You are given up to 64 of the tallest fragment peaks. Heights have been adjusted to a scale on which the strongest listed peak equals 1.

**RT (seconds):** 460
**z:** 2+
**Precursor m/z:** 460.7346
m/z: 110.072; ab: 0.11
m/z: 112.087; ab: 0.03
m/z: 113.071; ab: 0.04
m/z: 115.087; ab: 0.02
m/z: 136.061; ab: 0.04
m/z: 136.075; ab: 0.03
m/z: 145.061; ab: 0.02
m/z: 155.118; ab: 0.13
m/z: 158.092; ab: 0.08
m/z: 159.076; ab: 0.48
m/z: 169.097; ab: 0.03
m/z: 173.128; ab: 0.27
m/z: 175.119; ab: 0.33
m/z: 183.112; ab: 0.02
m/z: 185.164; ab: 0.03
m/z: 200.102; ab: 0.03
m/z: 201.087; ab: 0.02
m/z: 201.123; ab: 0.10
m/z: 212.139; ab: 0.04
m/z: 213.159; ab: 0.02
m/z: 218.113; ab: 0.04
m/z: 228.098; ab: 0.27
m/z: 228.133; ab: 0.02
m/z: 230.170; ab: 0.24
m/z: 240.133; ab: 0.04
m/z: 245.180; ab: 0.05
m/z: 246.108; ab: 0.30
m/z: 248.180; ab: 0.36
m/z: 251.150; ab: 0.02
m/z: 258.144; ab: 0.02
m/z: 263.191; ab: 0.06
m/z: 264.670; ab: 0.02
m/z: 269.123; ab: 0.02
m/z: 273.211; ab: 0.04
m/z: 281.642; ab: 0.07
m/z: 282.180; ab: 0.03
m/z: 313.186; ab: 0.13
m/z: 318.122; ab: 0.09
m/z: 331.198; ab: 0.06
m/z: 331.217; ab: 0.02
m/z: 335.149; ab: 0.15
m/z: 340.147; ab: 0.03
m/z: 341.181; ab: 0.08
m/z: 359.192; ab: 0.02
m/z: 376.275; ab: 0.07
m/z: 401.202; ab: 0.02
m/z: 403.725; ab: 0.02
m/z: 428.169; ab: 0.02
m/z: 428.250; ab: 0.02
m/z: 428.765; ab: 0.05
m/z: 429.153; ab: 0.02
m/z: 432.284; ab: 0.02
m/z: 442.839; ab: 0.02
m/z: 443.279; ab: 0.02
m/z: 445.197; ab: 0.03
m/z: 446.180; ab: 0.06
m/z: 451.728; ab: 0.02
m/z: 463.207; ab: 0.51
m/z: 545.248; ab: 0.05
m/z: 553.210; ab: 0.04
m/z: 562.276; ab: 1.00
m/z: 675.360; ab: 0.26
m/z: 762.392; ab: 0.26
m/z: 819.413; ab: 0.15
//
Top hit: TGSIVQC(cam)R (0.99)
Molecular formula: C36H65N13O13S
Calculated mass: 919.4546 Da
Precursor error: +0.1 ppm
Share of listed intensity explained: 73%
Backbone bonds with an ion: 7 of 7
Taxon: Oceanidesulfovibrio marinus
Neutral mass: 919.455 Da
Fragment ions: 112.087: immonium R-NH3, 145.061: internal GS, 158.092: y1-NH3, 159.076: b2, 173.128: internal SI-CO, 175.119: y1, 183.112: internal SI-H2O, 185.164: internal IV-CO, 201.123: internal SI, 213.159: internal IV, 218.113: a3, 228.098: b3-H2O, 228.133: internal VQ, 240.133: internal GSI-H2O, 246.108: b3, 258.144: internal GSI, 281.642: y4^2, 318.122: y2-NH3, 331.198: a4, 335.149: y2, 341.181: b4-H2O, 359.192: b4, 401.202: y7-H2O^2, 428.250: internal SIVQ, 445.197: y3-H2O, 446.180: y3-NH3, 451.728: prec-H2O^2, 463.207: y3, 545.248: y4-NH3, 562.276: y4, 675.360: y5, 762.392: y6, 819.413: y7

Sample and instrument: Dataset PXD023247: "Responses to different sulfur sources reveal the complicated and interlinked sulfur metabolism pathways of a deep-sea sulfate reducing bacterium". The sample was sourced from Oceanidesulfovibrio marinus. Digestion of the proteins employed trypsin. Instrument: Q Exactive Plus, HCD.